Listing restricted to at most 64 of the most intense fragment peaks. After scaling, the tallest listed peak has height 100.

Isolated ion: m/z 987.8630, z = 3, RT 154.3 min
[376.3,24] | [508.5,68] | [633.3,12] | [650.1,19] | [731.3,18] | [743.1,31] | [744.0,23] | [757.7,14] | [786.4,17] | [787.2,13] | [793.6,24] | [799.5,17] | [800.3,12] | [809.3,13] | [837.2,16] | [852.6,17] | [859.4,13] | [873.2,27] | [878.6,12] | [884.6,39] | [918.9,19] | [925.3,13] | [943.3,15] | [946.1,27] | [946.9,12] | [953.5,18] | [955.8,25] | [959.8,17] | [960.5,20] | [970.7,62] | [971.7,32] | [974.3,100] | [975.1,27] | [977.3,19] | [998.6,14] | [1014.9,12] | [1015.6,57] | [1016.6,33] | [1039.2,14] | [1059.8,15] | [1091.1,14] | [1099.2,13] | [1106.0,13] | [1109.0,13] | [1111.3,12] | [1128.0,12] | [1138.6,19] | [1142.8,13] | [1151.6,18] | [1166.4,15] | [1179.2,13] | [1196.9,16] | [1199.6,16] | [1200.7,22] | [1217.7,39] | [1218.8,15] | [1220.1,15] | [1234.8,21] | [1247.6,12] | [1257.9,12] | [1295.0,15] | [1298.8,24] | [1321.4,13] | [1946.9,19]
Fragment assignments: y1 = 376.3 | y8^2 = 508.5 | b12^2 = 743.1 | b13^2 = 799.5 | b14^2 or y15-H2O^2 = 873.2 | b6 = 884.6 | b16^2 = 974.3 | y8-NH3 = 998.6 | y8 = 1015.6 | y8 iso1 = 1016.6 | y10-H2O or b9 = 1199.6 | b21^2 or y10-NH3 = 1200.7 | y10 = 1217.7 | y10 iso1 = 1218.8 | b10 = 1298.8 | b16 or y17-H2O = 1946.9
First choice: [+229.1629]-TDLLIVLSDVEGLFDSPPGSDDAK[+229.1629] - probable
Calculated mass: 2960.5636 Da
Observed mass: 2960.567 Da

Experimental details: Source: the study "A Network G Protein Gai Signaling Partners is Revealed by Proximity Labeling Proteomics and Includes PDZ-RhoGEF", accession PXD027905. The specimen is from Homo sapiens. Proteolysis: trypsin. Peptides were fragmented with CID and the spectra were recorded on Orbitrap Fusion. Low-resolution MS/MS; allow 0.5 m/z on fragment masses.